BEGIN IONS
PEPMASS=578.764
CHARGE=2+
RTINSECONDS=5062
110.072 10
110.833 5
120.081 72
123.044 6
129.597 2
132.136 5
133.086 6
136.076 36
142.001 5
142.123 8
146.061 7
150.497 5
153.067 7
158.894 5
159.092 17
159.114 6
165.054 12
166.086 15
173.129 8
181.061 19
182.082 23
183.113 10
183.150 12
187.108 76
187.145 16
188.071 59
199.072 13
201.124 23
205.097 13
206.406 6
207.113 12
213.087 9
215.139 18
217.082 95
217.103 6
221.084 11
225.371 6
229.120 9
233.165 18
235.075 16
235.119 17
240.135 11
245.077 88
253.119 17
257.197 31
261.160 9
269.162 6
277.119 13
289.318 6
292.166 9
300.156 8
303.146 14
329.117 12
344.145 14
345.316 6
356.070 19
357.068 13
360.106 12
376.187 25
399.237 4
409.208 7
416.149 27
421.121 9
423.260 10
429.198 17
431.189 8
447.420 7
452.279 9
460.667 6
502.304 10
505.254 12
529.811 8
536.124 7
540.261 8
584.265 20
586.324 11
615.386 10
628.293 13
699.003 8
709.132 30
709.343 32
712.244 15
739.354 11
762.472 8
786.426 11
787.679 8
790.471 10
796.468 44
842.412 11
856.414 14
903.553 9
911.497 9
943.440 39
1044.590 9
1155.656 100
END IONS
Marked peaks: y1 (182.082), y2 (329.117), y3 (416.149), b2 (245.077), b3 (344.145), b6 (628.293), a2 (217.082), Y immonium (136.076)
Leading candidate: DEVNGLISM(+15.99)Y
Posterior probability: 0.99
Alternative assignments: n/a
Elemental formula: C49H77N11O19S; Monoisotopic mass: 1155.5118 Da; Matched intensity: 19%; Protein match: 116 kDa U5 small nuclear ribonucleoprotein component (EFTUD2, Q15029); Location: 283-292; Taxon: Homo sapiens; Neutral mass: 1155.513 Da

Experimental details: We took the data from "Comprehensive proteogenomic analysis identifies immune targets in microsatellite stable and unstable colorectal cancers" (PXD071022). The sample under study is from Homo sapiens. The sample: material: primary tumor tissue (large intestine); clinical group: colorectal adenocarcinoma; extract: HLA class I peptides (W6/32 immunoprecipitation). These are peptides measured without any protease digest. Mass spectrometer: Orbitrap Ascend.